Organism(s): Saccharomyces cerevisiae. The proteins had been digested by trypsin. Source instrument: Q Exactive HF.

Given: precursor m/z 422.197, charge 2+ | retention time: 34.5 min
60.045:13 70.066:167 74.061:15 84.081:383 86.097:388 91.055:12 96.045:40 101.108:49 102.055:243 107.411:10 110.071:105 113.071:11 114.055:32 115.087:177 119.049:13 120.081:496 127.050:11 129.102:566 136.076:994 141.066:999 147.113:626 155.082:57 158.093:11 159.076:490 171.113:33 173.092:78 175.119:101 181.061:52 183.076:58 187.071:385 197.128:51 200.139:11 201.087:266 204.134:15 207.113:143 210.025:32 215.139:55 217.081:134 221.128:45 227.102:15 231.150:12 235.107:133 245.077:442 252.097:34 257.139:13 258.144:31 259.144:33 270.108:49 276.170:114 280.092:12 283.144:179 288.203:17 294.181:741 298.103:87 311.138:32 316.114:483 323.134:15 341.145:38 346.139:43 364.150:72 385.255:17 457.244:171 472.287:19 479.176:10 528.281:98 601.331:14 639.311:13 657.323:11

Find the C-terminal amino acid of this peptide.
Lysine [K].

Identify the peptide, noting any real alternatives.
ADEAYFK
Match confidence: 98%
Could also be: none close

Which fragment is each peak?
Y immonium (136.076); y2 (294.181); y1 (147.113); y1-H2O (129.102); F immonium (120.081); a2 (159.076); b3 (316.114); internal DE (245.077); b2 (187.071); K-NH3 immonium (84.081); internal EA (201.087); E immonium (102.055); internal YF-CO (283.144); y3 (457.244); internal AY-CO (207.113); internal DE-CO (217.081); internal AY (235.107); y2-H2O (276.170); y4 (528.281); b3-H2O (298.103); internal EA-CO (173.092); internal EAY (364.150); internal EA-H2O (183.076); K immonium (101.108); internal EAY-H2O (346.139); internal YF (311.138); y5-H2O (639.311); y5 (657.323); internal DEAY (479.176)

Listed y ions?
y1, y2, y3, y4 and y5.

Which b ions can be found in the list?
b2 and b3.

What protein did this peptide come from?
Fructose-bisphosphate aldolase (FBA1, P14540), residues 126 to 132.